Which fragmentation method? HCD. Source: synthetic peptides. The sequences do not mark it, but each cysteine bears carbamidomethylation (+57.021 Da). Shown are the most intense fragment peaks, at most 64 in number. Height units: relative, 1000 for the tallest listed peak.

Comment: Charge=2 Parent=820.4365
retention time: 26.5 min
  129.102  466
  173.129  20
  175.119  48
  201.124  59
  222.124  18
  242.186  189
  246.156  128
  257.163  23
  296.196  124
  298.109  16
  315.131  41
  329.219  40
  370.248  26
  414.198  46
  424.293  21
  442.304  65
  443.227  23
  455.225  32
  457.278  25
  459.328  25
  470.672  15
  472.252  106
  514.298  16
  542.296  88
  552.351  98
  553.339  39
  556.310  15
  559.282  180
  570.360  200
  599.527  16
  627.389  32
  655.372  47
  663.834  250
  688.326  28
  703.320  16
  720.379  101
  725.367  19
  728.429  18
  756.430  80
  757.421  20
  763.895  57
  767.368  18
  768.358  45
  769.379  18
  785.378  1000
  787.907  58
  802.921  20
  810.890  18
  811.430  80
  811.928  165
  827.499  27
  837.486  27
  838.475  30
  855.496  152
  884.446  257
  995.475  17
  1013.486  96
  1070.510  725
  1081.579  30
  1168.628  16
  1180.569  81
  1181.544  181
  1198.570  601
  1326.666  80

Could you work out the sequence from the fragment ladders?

The precursor has m/z 820.4365 and charge 2+, which gives a neutral mass of 1638.858 Da.

Start at 19.018 (water plus a proton) and follow the y series from the C-terminus:
y1 175.119: +156.101 = R
y2 246.156: +71.037 = A
y4 472.252: +226.096 = a mass that would fit E + P
y5 559.282: +87.030 = S
y6 688.326: +129.044 = E
y7 785.378: +97.052 = P
y8 884.446: +99.068 = V
y9 1013.486: +129.040 = E
y10 1070.510: +57.024 = G
y11 1198.570: +128.060 = Q
y12 1326.666: +128.096 = K
Last y ion to MH+: 313.20 = a stretch that the mass alone does not identify

b fragments, read from the N-terminus, starting with one proton (1.007):
b2 201.124: +200.117 = a mass that would fit L/I + S, or T + V
b4 442.304: +241.180 = a mass that would fit K + L/I
b5 570.360: +128.056 = Q
b6 627.389: +57.029 = G
b7 756.430: +129.041 = E
b8 855.496: +99.066 = V
b10 1081.579: +226.083 = a mass that would fit E + P
b11 1168.628: +87.049 = S

Between the cleavages of b 201.124 and y 1326.666, by the precursor mass: 113.08 = L/I

Reading, N- to C-terminus: <200.117>LKQGEVPES<226.096>AR (unresolved stretches are given as masses). L = Leu or Ile.

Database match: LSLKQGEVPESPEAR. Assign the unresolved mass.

The gap of 200.117 is LS, calculated 200.116.
The gap of 226.096 is PE, calculated 226.095.
Whole peptide: calculated 1638.858 Da, measured 1638.858.

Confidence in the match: confident
Peak annotations: 785.378 -> y7, 1070.510 -> y10, 1198.570 -> y11, 884.446 -> y8, 663.834 -> y12(2+), 570.360 -> b5, 242.186 -> int LK, 1181.544 -> y11-17, 559.282 -> y5, 811.928 -> prec-17(2+), 855.496 -> b8, 246.156 -> y2, 296.196 -> b3-18, 472.252 -> y4, 720.379 -> y13(2+), 552.351 -> b5-18, 1013.486 -> y9, 1180.569 -> y11-18, 1326.666 -> y12, 756.430 -> b7, 811.430 -> prec-18(2+), 442.304 -> b4, 201.124 -> b2, 763.895 -> y14(2+), 175.119 -> y1, 414.198 -> int QGEV, 768.358 -> y7-17, 315.131 -> int QGE, 329.219 -> int SLK, 553.339 -> b5-17, 627.389 -> b6, 455.225 -> y4-17, 1081.579 -> b10, 838.475 -> b8-17, 688.326 -> y6, 827.499 -> a8, 837.486 -> b8-18, 370.248 -> int LKQ, 457.278 -> int SLKQ, 443.227 -> int KQGE, 257.163 -> int KQ, 424.293 -> b4-18, 173.129 -> a2, 728.429 -> a7, 767.368 -> y7-18, 995.475 -> y9-18, 1168.628 -> b11